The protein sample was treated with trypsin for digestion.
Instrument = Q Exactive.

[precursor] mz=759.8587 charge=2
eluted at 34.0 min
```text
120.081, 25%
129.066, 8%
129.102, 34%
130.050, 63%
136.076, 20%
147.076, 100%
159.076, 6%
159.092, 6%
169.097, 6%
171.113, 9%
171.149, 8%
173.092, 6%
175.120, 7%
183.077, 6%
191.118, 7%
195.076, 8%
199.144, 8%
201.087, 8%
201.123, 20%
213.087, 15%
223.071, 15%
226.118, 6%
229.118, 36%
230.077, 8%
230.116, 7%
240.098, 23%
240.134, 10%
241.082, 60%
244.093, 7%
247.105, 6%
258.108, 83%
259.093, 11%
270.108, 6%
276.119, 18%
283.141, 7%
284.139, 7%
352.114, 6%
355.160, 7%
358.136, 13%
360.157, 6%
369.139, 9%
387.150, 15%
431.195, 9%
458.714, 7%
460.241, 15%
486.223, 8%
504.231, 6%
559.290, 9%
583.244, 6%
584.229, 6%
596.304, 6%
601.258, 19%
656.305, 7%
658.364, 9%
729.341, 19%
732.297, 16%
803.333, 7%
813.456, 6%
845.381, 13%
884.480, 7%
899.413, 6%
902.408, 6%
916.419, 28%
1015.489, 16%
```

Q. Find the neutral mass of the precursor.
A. Mass (neutral) 1517.703 Da, computed as (m/z − 1.00728) × 2.

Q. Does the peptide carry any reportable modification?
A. No modifications to list.

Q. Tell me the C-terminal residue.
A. Glutamine, symbol Q.

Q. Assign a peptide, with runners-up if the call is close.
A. NDQKDMIAVVEEQ [high, 99%]

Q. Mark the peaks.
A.
129.07 → y1-18
130.05 → y1-17
147.08 → y1
171.11 → internal AV
171.15 → internal VV-28
199.14 → internal VV
201.12 → internal VE-28
229.12 → internal VE
230.08 → b2
244.09 → internal DQ
258.11 → y2-18
259.09 → y2-17
276.12 → y2
358.14 → b3
360.16 → internal DMI
387.15 → y3-18
431.20 → internal DMIA
458.71 → b8^2
486.22 → y4-18
504.23 → y4
583.24 → b5-18
584.23 → b5-17
601.26 → b5
732.30 → b6
845.38 → b7
916.42 → b8
1015.49 → b9

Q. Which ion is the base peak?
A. It is y1 at m/z 147.076: the last residue (Q), charge 1+.

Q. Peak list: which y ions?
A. y1, y2 and y4.

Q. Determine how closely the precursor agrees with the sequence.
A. The theoretical value, m/z 759.8589, yields a relative error of -0.2 ppm.